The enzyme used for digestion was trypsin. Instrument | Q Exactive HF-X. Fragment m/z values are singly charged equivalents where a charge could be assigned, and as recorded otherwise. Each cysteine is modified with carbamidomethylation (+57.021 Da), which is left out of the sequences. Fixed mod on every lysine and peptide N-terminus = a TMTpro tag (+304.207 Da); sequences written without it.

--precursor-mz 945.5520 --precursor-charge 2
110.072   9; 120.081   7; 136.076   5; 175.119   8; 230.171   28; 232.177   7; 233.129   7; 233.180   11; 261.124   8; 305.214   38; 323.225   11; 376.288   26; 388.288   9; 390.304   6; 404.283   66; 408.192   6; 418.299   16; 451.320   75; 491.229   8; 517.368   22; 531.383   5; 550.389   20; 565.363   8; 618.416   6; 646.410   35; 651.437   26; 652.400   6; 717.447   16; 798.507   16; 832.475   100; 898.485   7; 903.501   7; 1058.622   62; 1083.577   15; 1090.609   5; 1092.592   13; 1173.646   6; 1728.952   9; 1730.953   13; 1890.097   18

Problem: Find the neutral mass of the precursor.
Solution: The neutral mass is 1889.089 Da, from (m/z − 1.00728) × 2.

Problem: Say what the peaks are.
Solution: y1 451.32, y2 550.39, y3 651.44, y4 798.51, y6 1058.62, y7 1173.65, b1 404.28, b2 517.37, b3 646.41, b4 717.45, b5 832.48, b7 1092.59, a1 376.29, a3 618.42, prec 1890.10, internal PY-CO 233.13, internal PY 261.12, internal PYF 408.19, F immonium 120.08, Y immonium 136.08, cleaved tag 305.21

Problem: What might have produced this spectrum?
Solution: VLEADPYFTVK
P(correct): 0.90

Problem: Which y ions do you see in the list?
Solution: y1, y2, y3, y4, y6 and y7.